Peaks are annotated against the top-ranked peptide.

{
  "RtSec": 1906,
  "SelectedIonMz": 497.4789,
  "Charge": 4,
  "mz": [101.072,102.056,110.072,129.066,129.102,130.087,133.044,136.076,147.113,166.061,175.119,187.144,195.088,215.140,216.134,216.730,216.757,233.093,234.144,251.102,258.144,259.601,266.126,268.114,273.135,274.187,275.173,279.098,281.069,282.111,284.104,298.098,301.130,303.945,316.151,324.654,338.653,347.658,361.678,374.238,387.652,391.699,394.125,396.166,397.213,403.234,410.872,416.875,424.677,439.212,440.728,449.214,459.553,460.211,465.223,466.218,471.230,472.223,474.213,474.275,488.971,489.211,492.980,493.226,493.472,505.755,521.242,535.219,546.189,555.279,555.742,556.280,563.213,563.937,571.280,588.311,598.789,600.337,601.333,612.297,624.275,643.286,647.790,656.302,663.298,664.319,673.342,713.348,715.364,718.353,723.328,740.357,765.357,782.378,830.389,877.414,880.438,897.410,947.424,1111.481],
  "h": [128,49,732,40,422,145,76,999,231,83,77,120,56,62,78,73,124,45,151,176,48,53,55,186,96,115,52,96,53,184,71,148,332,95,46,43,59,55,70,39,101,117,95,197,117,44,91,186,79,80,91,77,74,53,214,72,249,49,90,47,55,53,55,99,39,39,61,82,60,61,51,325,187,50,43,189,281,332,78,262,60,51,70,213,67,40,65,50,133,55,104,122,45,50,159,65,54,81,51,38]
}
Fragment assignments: 147.113 is y1; 234.144 is y2; 397.213 is y3; 555.279 is y5; 612.297 is y6; 740.357 is y7; 877.414 is y8; 439.212 is y8(2+); 598.789 is y11(2+); 656.302 is y12(2+); 563.937 is y16(3+); 298.098 is b2; 563.213 is b5; 282.111 is b5(2+); 338.653 is b6(2+); 396.166 is b7(2+); 424.677 is b8(2+); 947.424 is b9; 474.213 is b9(2+); 555.742 is b10(2+); 624.275 is b11(2+); 129.102 is y1-H2O; 130.087 is y1-NH3; 216.134 is y2-H2O; 723.328 is y7-NH3; 361.678 is y7-H2O(2+); 647.790 is y12-NH3(2+); 387.652 is b7-NH3(2+); 133.044 is a1; 535.219 is a5; 492.980 is p-H2O(4+); 493.226 is p-NH3(4+); 129.066 is AG internal; 195.088 is GH internal; 233.093 is YS-H2O internal; 251.102 is YS internal; 266.126 is HQ internal; 273.135 is YH-CO internal; 301.130 is YH internal; 101.072 is immonium Q; 110.072 is immonium H; 136.076 is immonium Y; 493.472 is p-NH3(4+)+i
Assignment: C(+57.02)HAGHLN(+0.98)GVYHQGGTYSK, 99%
Formula: C85H123N27O27S; Monoisotopic mass: 1985.8802 Da; Precursor error: +3.1 ppm; Backbone bonds with an ion: 13 of 17; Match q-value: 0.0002; Source protein: Fibrinogen gamma chain (Fgg, Q8VCM7); Protein positions: 364-381; Species: Mus musculus; Residues the ladder does not order: C1-H2, A3-H5, G14-T15

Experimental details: Sample species: Mus musculus. Recorded for this sample: genotype: wild type; health: healthy. Enzymatic digestion was performed using trypsin. The instrument was Q Exactive HF-X, and the fragmentation method was HCD.